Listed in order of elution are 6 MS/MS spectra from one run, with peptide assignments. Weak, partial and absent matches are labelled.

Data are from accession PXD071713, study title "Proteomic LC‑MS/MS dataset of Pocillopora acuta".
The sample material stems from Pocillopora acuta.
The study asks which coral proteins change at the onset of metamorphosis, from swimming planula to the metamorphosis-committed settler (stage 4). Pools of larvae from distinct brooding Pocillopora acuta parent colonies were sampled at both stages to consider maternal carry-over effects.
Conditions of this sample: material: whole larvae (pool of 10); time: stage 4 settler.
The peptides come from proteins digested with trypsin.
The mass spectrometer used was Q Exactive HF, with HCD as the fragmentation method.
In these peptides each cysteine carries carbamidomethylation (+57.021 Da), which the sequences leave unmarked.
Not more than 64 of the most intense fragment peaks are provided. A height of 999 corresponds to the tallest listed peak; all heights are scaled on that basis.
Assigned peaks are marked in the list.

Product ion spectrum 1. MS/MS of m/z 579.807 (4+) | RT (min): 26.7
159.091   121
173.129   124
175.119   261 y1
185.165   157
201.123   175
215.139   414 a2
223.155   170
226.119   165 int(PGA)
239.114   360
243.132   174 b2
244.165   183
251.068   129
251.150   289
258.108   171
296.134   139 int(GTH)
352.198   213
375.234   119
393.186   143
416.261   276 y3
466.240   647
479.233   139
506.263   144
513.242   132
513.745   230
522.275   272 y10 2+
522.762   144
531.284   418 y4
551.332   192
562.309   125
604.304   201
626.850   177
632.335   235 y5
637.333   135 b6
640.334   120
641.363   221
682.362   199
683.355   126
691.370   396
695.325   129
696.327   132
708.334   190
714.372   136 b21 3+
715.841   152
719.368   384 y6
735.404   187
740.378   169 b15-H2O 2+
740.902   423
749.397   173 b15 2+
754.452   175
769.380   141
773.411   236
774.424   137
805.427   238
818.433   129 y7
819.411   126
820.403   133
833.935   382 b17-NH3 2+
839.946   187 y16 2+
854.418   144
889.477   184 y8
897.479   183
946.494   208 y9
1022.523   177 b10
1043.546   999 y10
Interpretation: LEGTHVTVNALHPGAVSTDLQR picked at isotope +1
Estimated probability: 0.98
Modified residues: none
Matched intensity: 40%
Bonds covered: 12 of 21
Protein: Uncharacterized protein (PMEA_00032719, A0AAU9XZF1)
Precursor neutral mass: 2315.199 Da (M+1 peak)
Order not shown by the fragments: L1-E2, G3-V6, T7-A10, L11-H12, L20-Q21

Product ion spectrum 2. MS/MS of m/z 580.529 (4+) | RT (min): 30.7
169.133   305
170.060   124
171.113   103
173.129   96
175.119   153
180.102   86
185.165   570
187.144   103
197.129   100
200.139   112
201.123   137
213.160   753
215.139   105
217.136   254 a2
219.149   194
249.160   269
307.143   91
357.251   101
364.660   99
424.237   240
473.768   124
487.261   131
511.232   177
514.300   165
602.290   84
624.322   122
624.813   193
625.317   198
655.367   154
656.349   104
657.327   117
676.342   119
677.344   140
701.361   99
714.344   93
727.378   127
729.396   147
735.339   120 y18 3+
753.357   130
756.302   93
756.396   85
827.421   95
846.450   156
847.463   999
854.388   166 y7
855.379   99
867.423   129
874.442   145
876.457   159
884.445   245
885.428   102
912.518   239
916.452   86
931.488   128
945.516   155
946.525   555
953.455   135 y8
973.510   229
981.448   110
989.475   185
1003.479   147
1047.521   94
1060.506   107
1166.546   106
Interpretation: IMEETM[Oxidation]KEVEKVENDFTTK picked at isotope +2
Estimated probability: 0.35
Other candidates: IM[Oxidation]EETMKEVEKVENDFTTK picked at isotope +2, probability 0.15
Same sequence; the site is what is uncertain.
Precursor neutral mass: 2318.087 Da (M+2 peak)

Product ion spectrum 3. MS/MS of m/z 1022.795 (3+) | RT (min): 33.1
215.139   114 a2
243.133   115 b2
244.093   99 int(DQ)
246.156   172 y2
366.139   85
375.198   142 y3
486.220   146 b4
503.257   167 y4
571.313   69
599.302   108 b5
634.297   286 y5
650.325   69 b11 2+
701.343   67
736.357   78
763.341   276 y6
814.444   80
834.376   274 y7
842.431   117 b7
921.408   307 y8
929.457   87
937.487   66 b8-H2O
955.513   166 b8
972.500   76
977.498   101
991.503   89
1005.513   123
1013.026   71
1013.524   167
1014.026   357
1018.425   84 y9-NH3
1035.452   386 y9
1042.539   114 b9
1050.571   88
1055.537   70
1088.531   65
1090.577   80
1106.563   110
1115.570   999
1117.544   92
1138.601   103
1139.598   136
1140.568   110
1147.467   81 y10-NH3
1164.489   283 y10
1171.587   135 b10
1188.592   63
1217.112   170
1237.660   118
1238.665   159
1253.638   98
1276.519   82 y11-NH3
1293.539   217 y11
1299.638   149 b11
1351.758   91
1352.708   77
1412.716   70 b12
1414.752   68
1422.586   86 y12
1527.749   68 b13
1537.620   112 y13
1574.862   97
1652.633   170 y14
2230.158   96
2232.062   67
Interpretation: LEDQIKDLSEQLDDEEENSAEMQEAR picked at isotope +2
Estimated probability: 0.99
Modified residues: none
Matched intensity: 51%
Bonds covered: 21 of 25
Protein: Myosin motor domain-containing protein (pdam_00004233, A0A3M6UH47)
Precursor neutral mass: 3065.363 Da (M+2 peak)
Order not shown by the fragments: L1-E2, D3-Q4, K6-D7, A25-R26

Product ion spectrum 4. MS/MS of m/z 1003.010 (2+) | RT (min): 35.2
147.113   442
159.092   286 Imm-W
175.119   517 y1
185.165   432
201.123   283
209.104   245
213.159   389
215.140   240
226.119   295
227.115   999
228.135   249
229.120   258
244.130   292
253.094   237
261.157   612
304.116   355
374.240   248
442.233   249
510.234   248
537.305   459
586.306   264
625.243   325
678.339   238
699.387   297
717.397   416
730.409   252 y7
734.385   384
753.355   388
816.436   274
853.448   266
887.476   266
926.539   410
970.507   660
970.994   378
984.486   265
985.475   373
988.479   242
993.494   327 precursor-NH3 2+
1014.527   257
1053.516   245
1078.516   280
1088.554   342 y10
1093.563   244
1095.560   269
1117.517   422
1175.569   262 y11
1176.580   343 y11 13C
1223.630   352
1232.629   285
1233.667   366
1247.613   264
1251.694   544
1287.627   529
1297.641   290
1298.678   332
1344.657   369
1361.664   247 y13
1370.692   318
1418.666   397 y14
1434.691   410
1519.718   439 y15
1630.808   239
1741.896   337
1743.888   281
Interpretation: LAIWTGN[Deamidated]ASDQDANLSIGR picked at isotope +2
Estimated probability: 0.55
Other candidates: PQDLPRIPRQSTNPDDR, probability 0.05
Precursor neutral mass: 2004.005 Da (M+2 peak)

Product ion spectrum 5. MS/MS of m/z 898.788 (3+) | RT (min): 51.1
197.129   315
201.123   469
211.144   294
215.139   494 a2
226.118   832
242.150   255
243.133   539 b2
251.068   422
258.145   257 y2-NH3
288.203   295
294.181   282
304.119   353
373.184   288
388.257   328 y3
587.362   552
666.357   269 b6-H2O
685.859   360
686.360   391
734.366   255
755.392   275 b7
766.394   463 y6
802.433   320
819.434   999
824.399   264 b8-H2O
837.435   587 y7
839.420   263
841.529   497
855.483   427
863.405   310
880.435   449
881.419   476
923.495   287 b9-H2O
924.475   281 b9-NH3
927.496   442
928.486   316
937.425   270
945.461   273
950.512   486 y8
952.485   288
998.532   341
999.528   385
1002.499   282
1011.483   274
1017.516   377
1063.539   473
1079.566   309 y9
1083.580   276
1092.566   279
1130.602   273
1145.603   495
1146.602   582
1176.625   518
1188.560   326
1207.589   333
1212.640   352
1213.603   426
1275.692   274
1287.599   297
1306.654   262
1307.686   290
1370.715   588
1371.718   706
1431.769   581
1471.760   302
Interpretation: ELIEQAASVISEENTELACAFIQK picked at isotope +1
Estimated probability: 0.90
Modified residues: only the fixed ones
Matched intensity: 19%
Bonds covered: 7 of 23
Precursor neutral mass: 2693.342 Da (M+1 peak)
Order not shown by the fragments: E1-L2, I3-A7, S8-T15, C19-F21, I22-K24

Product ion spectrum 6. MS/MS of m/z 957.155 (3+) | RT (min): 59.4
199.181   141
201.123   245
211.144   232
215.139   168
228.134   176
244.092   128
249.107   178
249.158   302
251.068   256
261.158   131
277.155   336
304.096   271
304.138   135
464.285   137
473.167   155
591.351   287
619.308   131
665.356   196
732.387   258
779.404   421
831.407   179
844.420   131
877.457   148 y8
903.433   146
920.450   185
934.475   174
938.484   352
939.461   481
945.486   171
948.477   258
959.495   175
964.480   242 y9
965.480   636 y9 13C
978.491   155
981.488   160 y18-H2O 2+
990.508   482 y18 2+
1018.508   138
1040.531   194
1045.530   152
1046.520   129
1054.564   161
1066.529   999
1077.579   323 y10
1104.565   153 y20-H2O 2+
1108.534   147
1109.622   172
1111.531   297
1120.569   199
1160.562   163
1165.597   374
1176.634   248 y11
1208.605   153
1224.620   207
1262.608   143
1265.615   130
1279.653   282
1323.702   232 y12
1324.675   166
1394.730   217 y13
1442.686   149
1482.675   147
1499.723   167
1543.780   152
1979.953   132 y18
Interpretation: GLEETLFVPEMDLAFVISTTAVDKDK picked at isotope +1
Estimated probability: 0.90
Modified residues: none
Matched intensity: 21%
Bonds covered: 7 of 25
Precursor neutral mass: 2868.443 Da (M+1 peak)
Order not shown by the fragments: G1-V8, P9-L13, T19-K26